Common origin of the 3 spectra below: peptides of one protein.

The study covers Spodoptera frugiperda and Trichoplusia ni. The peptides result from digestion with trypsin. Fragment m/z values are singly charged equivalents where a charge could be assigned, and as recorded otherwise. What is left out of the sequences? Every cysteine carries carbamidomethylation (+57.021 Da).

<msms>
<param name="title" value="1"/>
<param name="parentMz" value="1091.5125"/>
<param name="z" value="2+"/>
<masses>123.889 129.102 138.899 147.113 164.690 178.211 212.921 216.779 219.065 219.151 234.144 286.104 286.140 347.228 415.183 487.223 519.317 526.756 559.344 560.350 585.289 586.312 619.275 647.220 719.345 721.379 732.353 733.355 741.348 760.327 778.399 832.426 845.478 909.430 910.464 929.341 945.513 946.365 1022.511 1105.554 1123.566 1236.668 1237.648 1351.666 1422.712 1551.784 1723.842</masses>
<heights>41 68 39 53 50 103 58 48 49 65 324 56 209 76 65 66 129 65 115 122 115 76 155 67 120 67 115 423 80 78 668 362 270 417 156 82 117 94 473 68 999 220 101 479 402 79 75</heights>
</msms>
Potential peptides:
* IGDSSGNEADITLMGSDTAISK | secure
Ions assigned:
| m/z | ion |
|---|---|
| 129.102 | y1-H2O+ |
| 147.113 | y1+ |
| 234.144 | y2+ |
| 286.140 | b3+ |
| 347.228 | y3+ |
| 519.317 | y5+ |
| 721.379 | y7+ |
| 778.399 | y8+ |
| 909.430 | y9+ |
| 929.341 | b10-NH3+ |
| 946.365 | b10+ |
| 1022.511 | y10+ |
| 1105.554 | y11-H2O+ |
| 1123.566 | y11+ |
| 1236.668 | y12+ |
| 1351.666 | y13+ |
| 1422.712 | y14+ |
| 1551.784 | y15+ |

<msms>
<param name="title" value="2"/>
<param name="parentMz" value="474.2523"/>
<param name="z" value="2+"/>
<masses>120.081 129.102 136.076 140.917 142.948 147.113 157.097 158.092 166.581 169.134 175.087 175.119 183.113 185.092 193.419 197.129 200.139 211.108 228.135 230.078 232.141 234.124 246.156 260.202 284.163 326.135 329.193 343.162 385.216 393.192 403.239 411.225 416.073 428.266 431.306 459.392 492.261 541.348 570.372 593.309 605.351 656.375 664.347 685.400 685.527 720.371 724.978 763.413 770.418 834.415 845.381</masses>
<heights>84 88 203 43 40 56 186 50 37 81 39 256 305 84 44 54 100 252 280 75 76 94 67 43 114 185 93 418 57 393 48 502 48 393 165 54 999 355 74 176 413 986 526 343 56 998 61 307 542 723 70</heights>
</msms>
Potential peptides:
* LNDLVM[Oxidation]AR | secure
Ions assigned:
| m/z | ion |
|---|---|
| 158.092 | y1-NH3+ |
| 175.119 | y1+ |
| 200.139 | a2+ |
| 211.108 | b2-NH3+ |
| 228.135 | b2+ |
| 230.078 | internal-ND |
| 246.156 | y2+ |
| 326.135 | b3-NH3+ |
| 329.193 | y3-CH4SO+ |
| 343.162 | b3+ |
| 393.192 | y3+ |
| 492.261 | y4+ |
| 541.348 | y5-CH4SO+ |
| 656.375 | y6-CH4SO+ |
| 720.371 | y6+ |
| 770.418 | y7-CH4SO+ |
| 834.415 | y7+ |

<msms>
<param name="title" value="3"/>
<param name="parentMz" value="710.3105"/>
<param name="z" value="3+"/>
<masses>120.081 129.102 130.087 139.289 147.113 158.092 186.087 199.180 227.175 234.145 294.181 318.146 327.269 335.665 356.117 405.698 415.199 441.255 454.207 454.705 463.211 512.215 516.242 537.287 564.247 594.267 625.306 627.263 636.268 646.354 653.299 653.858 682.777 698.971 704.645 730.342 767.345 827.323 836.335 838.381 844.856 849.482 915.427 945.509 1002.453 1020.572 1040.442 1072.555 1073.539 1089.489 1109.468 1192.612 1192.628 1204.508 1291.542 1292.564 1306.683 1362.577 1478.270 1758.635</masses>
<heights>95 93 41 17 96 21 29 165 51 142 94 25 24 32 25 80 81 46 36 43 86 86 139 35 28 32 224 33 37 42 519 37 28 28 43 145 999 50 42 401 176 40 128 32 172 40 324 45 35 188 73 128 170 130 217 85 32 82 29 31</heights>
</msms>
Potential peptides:
* REETHNASDSSGQSSDFFK | secure
Ions assigned:
| m/z | ion |
|---|---|
| 120.081 | F immonium |
| 129.102 | y1-H2O+ |
| 130.087 | y1-NH3+ |
| 147.113 | y1+ |
| 158.092 | internal-NA-CO |
| 186.087 | internal-NA |
| 294.181 | y2+ |
| 318.146 | b5-H2O++ |
| 415.199 | b3+ |
| 441.255 | y3+ |
| 454.207 | b8-H2O++ |
| 454.705 | b8-NH3++ |
| 463.211 | b8++ |
| 512.215 | b9-NH3++ |
| 516.242 | b4+ |
| 564.247 | b10++ |
| 625.306 | y5-H2O+ |
| 627.263 | b12-H2O++ |
| 636.268 | b12++ |
| 653.299 | b5+ |
| 704.645 | precursor-NH3+++ |
| 730.342 | y6+ |
| 767.345 | b6+ |
| 836.335 | b16-NH3++ |
| 838.381 | b7+ |
| 844.856 | b16++ |
| 915.427 | y8+ |
| 1002.453 | y9+ |
| 1040.442 | b9+ |
| 1089.489 | y10+ |
| 1109.468 | b10-H2O+ |
| 1204.508 | y11+ |
| 1291.542 | y12+ |
| 1362.577 | y13+ |

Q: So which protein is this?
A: RNA helicase (LOC113499171, A0A7E5W479, Trichoplusia ni).

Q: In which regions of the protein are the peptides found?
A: IGDSSGNEADITLMGSDTAISK (115-136), REETHNASDSSGQSSDFFK (155-173), LNDLVMAR (389-396).

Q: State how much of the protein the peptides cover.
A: Coverage = 49/674 residues = 7%.